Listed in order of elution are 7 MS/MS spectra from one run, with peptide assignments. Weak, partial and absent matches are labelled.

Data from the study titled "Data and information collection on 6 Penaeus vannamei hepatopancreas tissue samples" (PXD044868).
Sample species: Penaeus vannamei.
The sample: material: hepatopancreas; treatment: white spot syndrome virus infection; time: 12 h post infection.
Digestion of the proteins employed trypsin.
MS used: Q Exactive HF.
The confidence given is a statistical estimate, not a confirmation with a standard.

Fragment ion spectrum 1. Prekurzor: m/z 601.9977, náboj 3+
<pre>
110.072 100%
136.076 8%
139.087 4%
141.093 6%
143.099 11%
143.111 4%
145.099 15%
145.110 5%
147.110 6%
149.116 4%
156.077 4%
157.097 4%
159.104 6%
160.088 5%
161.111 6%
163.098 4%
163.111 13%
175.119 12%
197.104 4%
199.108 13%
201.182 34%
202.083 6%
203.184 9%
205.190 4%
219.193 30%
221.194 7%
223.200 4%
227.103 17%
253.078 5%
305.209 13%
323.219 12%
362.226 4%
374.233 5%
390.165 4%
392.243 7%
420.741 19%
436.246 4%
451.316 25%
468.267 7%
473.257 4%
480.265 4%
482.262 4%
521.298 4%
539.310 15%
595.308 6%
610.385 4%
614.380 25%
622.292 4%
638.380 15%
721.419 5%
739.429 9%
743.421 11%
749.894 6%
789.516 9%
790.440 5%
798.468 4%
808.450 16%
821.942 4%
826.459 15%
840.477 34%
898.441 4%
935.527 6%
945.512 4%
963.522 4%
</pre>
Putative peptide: [iTRAQ8plex]-SFVTSHPEYK[iTRAQ8plex] with an M+1 precursor
Estimated confidence: confident
Measured neutral mass: 1802.971 Da (M+1 peak)
Fragment annotation:
<pre>
110.072 100% imm(H)
136.076 8% imm(Y)
139.087 4% n/a
141.093 6% n/a
143.099 11% n/a
143.111 4% n/a
145.099 15% n/a
145.110 5% n/a
147.110 6% n/a
149.116 4% n/a
156.077 4% n/a
157.097 4% n/a
159.104 6% n/a
160.088 5% n/a
161.111 6% n/a
163.098 4% n/a
163.111 13% n/a
175.119 12% n/a
197.104 4% n/a
199.108 13% int(PE-CO)
201.182 34% n/a
202.083 6% n/a
203.184 9% n/a
205.190 4% n/a
219.193 30% n/a
221.194 7% n/a
223.200 4% n/a
227.103 17% int(PE)
253.078 5% n/a
305.209 13% whole tag
323.219 12% n/a
362.226 4% n/a
374.233 5% n/a
390.165 4% int(PEY)
392.243 7% b1
420.741 19% y4++
436.246 4% n/a
451.316 25% y1
468.267 7% n/a
473.257 4% b6-H2O++
480.265 4% y5-H2O++
482.262 4% b6++
521.298 4% b2-H2O
539.310 15% b2
595.308 6% b8++
610.385 4% a3
614.380 25% y2
622.292 4% n/a
638.380 15% b3
721.419 5% b4-H2O
739.429 9% b4
743.421 11% y3
749.894 6% n/a
789.516 9% n/a
790.440 5% n/a
798.468 4% a5
808.450 16% b5-H2O
821.942 4% n/a
826.459 15% b5
840.477 34% y4
898.441 4% n/a
935.527 6% a6
945.512 4% b6-H2O
963.522 4% b6
</pre>

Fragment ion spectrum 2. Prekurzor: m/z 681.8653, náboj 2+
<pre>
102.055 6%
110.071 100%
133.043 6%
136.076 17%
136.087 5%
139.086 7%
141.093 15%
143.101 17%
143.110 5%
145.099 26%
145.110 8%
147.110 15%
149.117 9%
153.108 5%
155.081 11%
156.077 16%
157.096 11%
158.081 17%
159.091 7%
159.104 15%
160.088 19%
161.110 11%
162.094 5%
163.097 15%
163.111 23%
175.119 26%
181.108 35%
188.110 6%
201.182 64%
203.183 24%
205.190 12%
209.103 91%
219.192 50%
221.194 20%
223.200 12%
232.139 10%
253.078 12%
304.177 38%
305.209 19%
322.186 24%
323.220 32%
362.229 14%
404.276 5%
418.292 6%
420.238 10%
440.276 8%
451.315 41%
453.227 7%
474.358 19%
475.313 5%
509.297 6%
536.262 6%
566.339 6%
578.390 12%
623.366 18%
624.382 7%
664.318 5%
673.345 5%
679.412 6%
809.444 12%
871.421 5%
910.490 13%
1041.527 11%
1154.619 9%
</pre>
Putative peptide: HALMTWGDK[iTRAQ8plex]
Estimated confidence: confident
Measured neutral mass: 1361.716 Da
Fragment annotation:
<pre>
102.055 6% n/a
110.071 100% imm(H)
133.043 6% n/a
136.076 17% n/a
136.087 5% n/a
139.086 7% n/a
141.093 15% n/a
143.101 17% n/a
143.110 5% n/a
145.099 26% n/a
145.110 8% n/a
147.110 15% n/a
149.117 9% n/a
153.108 5% n/a
155.081 11% n/a
156.077 16% n/a
157.096 11% n/a
158.081 17% n/a
159.091 7% imm(W)
159.104 15% n/a
160.088 19% n/a
161.110 11% n/a
162.094 5% n/a
163.097 15% n/a
163.111 23% n/a
175.119 26% n/a
181.108 35% a2
188.110 6% n/a
201.182 64% n/a
203.183 24% n/a
205.190 12% n/a
209.103 91% b2
219.192 50% n/a
221.194 20% n/a
223.200 12% n/a
232.139 10% n/a
253.078 12% n/a
304.177 38% b3-H2O
305.209 19% whole tag
322.186 24% b3
323.220 32% n/a
362.229 14% n/a
404.276 5% n/a
418.292 6% n/a
420.238 10% n/a
440.276 8% n/a
451.315 41% y1
453.227 7% b4
474.358 19% n/a
475.313 5% n/a
509.297 6% n/a
536.262 6% b5-H2O
566.339 6% y2
578.390 12% n/a
623.366 18% y3
624.382 7% n/a
664.318 5% n/a
673.345 5% p-NH3++
679.412 6% n/a
809.444 12% y4
871.421 5% n/a
910.490 13% y5
1041.527 11% y6
1154.619 9% y7
</pre>

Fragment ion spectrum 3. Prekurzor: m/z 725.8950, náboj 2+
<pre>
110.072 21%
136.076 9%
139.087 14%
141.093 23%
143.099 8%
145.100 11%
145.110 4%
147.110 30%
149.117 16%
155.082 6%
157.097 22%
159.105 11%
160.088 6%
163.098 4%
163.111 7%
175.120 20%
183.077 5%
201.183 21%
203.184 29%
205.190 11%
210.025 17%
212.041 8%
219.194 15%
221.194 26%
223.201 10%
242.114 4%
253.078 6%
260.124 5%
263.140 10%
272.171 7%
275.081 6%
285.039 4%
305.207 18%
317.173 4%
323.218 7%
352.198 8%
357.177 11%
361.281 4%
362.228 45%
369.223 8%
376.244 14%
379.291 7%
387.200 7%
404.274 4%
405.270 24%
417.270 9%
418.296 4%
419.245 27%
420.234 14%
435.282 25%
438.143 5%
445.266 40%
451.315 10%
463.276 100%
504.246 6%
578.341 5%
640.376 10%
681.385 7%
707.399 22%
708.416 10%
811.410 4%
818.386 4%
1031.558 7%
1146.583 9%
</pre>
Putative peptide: [iTRAQ8plex]-DYIDTAVPPR
Estimated confidence: likely
Measured neutral mass: 1449.775 Da
Fragment annotation:
<pre>
110.072 21% n/a
136.076 9% imm(Y)
139.087 14% n/a
141.093 23% n/a
143.099 8% n/a
145.100 11% n/a
145.110 4% n/a
147.110 30% n/a
149.117 16% n/a
155.082 6% n/a
157.097 22% n/a
159.105 11% n/a
160.088 6% n/a
163.098 4% n/a
163.111 7% n/a
175.120 20% y1
183.077 5% n/a
201.183 21% n/a
203.184 29% n/a
205.190 11% n/a
210.025 17% n/a
212.041 8% n/a
219.194 15% n/a
221.194 26% n/a
223.201 10% n/a
242.114 4% n/a
253.078 6% n/a
260.124 5% n/a
263.140 10% n/a
272.171 7% y2
275.081 6% n/a
285.039 4% n/a
305.207 18% n/a
317.173 4% n/a
323.218 7% n/a
352.198 8% y3-NH3
357.177 11% n/a
361.281 4% n/a
362.228 45% n/a
369.223 8% y3
376.244 14% n/a
379.291 7% n/a
387.200 7% n/a
404.274 4% n/a
405.270 24% n/a
417.270 9% n/a
418.296 4% n/a
419.245 27% n/a
420.234 14% b1
435.282 25% n/a
438.143 5% n/a
445.266 40% n/a
451.315 10% n/a
463.276 100% n/a
504.246 6% n/a
578.341 5% n/a
640.376 10% y6
681.385 7% n/a
707.399 22% n/a
708.416 10% n/a
811.410 4% b4
818.386 4% n/a
1031.558 7% y9
1146.583 9% n/a
</pre>

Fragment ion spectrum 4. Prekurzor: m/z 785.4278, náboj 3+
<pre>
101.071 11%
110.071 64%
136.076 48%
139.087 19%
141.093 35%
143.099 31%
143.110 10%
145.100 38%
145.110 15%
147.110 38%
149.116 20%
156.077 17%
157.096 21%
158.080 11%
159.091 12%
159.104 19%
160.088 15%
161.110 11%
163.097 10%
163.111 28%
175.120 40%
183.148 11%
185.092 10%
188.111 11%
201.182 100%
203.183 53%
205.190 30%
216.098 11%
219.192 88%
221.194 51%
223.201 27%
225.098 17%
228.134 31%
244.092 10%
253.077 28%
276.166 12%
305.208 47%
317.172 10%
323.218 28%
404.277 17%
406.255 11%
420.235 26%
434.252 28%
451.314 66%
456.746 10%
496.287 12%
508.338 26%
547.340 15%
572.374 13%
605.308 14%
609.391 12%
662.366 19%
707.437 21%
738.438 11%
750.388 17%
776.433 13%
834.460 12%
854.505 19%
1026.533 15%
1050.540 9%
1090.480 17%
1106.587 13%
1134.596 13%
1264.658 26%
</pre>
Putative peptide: [iTRAQ8plex]-EIDTATQALN[Deamidated]HFAQGK[iTRAQ8plex] with an M+1 precursor
Estimated confidence: probable
Measured neutral mass: 2353.262 Da (M+1 peak)
Fragment annotation:
<pre>
101.071 11% imm(Q)
110.071 64% imm(H)
136.076 48% n/a
139.087 19% n/a
141.093 35% n/a
143.099 31% n/a
143.110 10% n/a
145.100 38% n/a
145.110 15% n/a
147.110 38% n/a
149.116 20% n/a
156.077 17% n/a
157.096 21% n/a
158.080 11% n/a
159.091 12% n/a
159.104 19% n/a
160.088 15% n/a
161.110 11% n/a
163.097 10% n/a
163.111 28% n/a
175.120 40% n/a
183.148 11% n/a
185.092 10% n/a
188.111 11% n/a
201.182 100% n/a
203.183 53% n/a
205.190 30% n/a
216.098 11% n/a
219.192 88% n/a
221.194 51% n/a
223.201 27% n/a
225.098 17% n/a
228.134 31% n/a
244.092 10% n/a
253.077 28% n/a
276.166 12% n/a
305.208 47% n/a
317.172 10% n/a
323.218 28% n/a
404.277 17% n/a
406.255 11% a1
420.235 26% n/a
434.252 28% b1
451.314 66% y1
456.746 10% n/a
496.287 12% y6++
508.338 26% y2
547.340 15% b2
572.374 13% n/a
605.308 14% n/a
609.391 12% n/a
662.366 19% b3
707.437 21% y4
738.438 11% n/a
750.388 17% b11++
776.433 13% n/a
834.460 12% b5
854.505 19% y5
1026.533 15% n/a
1050.540 9% n/a
1090.480 17% n/a
1106.587 13% y7
1134.596 13% b8
1264.658 26% n/a
</pre>

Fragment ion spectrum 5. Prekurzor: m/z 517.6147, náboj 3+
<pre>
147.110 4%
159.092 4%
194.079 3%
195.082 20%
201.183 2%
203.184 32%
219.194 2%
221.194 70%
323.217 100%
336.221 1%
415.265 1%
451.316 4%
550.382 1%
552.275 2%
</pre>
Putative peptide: [iTRAQ8plex]-SC[Carbamidomethyl]WFDVK[iTRAQ8plex] with an M+1 precursor
Estimated confidence: possible
Measured neutral mass: 1549.822 Da (M+1 peak)
Fragment annotation:
<pre>
147.110 4% n/a
159.092 4% imm(W)
194.079 3% n/a
195.082 20% n/a
201.183 2% n/a
203.184 32% n/a
219.194 2% n/a
221.194 70% n/a
323.217 100% n/a
336.221 1% n/a
415.265 1% n/a
451.316 4% y1
550.382 1% y2
552.275 2% b2
</pre>

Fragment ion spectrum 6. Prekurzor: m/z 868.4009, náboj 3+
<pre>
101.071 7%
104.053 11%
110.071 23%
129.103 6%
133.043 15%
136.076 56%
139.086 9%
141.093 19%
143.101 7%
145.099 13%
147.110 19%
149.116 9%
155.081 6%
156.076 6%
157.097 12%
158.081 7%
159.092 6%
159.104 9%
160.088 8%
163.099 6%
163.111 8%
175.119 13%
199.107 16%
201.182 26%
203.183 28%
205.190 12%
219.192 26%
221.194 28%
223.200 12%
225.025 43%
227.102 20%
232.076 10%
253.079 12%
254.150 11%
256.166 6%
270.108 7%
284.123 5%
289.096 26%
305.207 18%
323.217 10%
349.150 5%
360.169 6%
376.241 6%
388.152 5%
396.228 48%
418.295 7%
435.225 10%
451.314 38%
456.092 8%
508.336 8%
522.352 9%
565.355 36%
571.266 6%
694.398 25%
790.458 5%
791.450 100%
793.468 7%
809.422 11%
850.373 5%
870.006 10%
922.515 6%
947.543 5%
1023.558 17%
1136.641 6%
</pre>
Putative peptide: DAYGQSDIEDSMIC[Carbamidomethyl]AGVPEGGK[iTRAQ8plex]
Estimated confidence: probable
Measured neutral mass: 2602.181 Da
Fragment annotation:
<pre>
101.071 7% imm(Q)
104.053 11% imm(M)
110.071 23% n/a
129.103 6% n/a
133.043 15% imm(C(cam))
136.076 56% imm(Y)
139.086 9% n/a
141.093 19% n/a
143.101 7% n/a
145.099 13% n/a
147.110 19% n/a
149.116 9% n/a
155.081 6% n/a
156.076 6% n/a
157.097 12% n/a
158.081 7% n/a
159.092 6% n/a
159.104 9% n/a
160.088 8% n/a
163.099 6% n/a
163.111 8% n/a
175.119 13% n/a
199.107 16% n/a
201.182 26% n/a
203.183 28% n/a
205.190 12% n/a
219.192 26% n/a
221.194 28% n/a
223.200 12% n/a
225.025 43% n/a
227.102 20% n/a
232.076 10% n/a
253.079 12% n/a
254.150 11% int(GVP)
256.166 6% n/a
270.108 7% n/a
284.123 5% int(PEG)
289.096 26% int(C[Carbamidomethyl]AG)
305.207 18% whole tag
323.217 10% n/a
349.150 5% int(YGQ)
360.169 6% n/a
376.241 6% n/a
388.152 5% n/a
396.228 48% y5++
418.295 7% n/a
435.225 10% n/a
451.314 38% y1
456.092 8% n/a
508.336 8% y2
522.352 9% n/a
565.355 36% y3
571.266 6% n/a
694.398 25% y4
790.458 5% n/a
791.450 100% y5
793.468 7% n/a
809.422 11% n/a
850.373 5% n/a
870.006 10% n/a
922.515 6% n/a
947.543 5% y7
1023.558 17% n/a
1136.641 6% n/a
</pre>

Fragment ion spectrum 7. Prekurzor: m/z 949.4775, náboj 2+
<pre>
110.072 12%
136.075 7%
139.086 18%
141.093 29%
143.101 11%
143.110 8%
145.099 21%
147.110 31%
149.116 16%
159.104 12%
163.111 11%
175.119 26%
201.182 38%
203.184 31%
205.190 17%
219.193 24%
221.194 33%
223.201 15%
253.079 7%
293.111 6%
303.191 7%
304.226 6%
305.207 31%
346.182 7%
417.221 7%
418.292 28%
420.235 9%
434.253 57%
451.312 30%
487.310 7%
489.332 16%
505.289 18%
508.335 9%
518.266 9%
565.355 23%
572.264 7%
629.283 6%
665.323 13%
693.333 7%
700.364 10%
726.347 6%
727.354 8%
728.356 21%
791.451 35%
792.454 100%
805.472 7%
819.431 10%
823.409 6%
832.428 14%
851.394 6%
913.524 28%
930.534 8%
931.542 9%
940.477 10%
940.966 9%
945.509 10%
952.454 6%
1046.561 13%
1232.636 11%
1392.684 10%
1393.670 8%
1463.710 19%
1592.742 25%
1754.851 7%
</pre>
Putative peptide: [iTRAQ8plex]-EAC[Carbamidomethyl]WTISNITAGNR with an M+1 precursor
Estimated confidence: confident
Measured neutral mass: 1896.940 Da (M+1 peak)
Fragment annotation:
<pre>
110.072 12% n/a
136.075 7% n/a
139.086 18% n/a
141.093 29% n/a
143.101 11% n/a
143.110 8% n/a
145.099 21% n/a
147.110 31% n/a
149.116 16% n/a
159.104 12% n/a
163.111 11% n/a
175.119 26% y1
201.182 38% n/a
203.184 31% n/a
205.190 17% n/a
219.193 24% n/a
221.194 33% n/a
223.201 15% n/a
253.079 7% n/a
293.111 6% n/a
303.191 7% n/a
304.226 6% n/a
305.207 31% n/a
346.182 7% y3
417.221 7% y4
418.292 28% n/a
420.235 9% n/a
434.253 57% b1
451.312 30% n/a
487.310 7% n/a
489.332 16% n/a
505.289 18% b2
508.335 9% n/a
518.266 9% y5
565.355 23% n/a
572.264 7% n/a
629.283 6% n/a
665.323 13% b3
693.333 7% n/a
700.364 10% n/a
726.347 6% n/a
727.354 8% n/a
728.356 21% y7-NH3
791.451 35% n/a
792.454 100% n/a
805.472 7% n/a
819.431 10% n/a
823.409 6% a4
832.428 14% y8
851.394 6% b4
913.524 28% n/a
930.534 8% n/a
931.542 9% n/a
940.477 10% p-NH3++
940.966 9% n/a
945.509 10% y9
952.454 6% b5
1046.561 13% y10
1232.636 11% y11
1392.684 10% y12
1393.670 8% n/a
1463.710 19% y13
1592.742 25% n/a
1754.851 7% n/a
</pre>